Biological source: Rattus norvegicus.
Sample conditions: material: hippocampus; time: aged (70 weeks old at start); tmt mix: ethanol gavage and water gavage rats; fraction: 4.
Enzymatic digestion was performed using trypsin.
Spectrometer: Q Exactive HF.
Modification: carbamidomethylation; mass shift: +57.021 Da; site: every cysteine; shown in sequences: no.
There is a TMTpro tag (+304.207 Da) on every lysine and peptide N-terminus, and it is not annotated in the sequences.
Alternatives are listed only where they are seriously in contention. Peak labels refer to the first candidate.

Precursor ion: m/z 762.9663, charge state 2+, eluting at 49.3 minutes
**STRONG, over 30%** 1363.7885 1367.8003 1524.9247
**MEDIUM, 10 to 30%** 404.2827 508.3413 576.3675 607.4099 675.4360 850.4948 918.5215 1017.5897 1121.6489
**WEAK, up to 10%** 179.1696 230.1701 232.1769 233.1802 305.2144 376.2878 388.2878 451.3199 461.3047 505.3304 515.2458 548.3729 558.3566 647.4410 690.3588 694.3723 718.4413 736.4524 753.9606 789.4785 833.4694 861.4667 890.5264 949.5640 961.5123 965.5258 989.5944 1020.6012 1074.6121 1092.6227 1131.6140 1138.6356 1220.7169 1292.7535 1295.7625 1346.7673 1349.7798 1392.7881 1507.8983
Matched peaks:
- y1 +K, 451.3199
- y2 +G, 508.3413
- y3 +V, 607.4099
- y4 +E, 736.4524
- y5 +N, 850.4948
- y6 +V, 949.5640
- y7 +A, 1020.6012
- y8 +T, 1121.6489
- b1 +V, 404.2827
- b2 +T, 505.3304
- b3 +A, 576.3675
- b4 +V, 675.4360
- b5 +N, 789.4785
- b6 +E, 918.5215
- b7 +V, 1017.5897
- b8 +G, 1074.6121
- y4-H2O, 718.4413
- y5-NH3, 833.4694
- b3-H2O, 558.3566
- a1, 376.2878
- a3, 548.3729
- a4, 647.4410
- a6, 890.5264
- a7, 989.5944
- precursor-H2O++, 753.9606
- precursor, 1524.9247
- intact tag, 305.2144
Rank 1: VTAVNEVGK
P(correct): 99%
Alternatives: none found
PTMs: only the fixed ones | Molecular formula: C55[13C]14H119N13[15N]4O20 | Error: +0.8 ppm | Cleavages seen: 8 of 8 | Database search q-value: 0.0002 | Precursor neutral mass: 1523.918 Da | Residues whose order the peaks leave open: none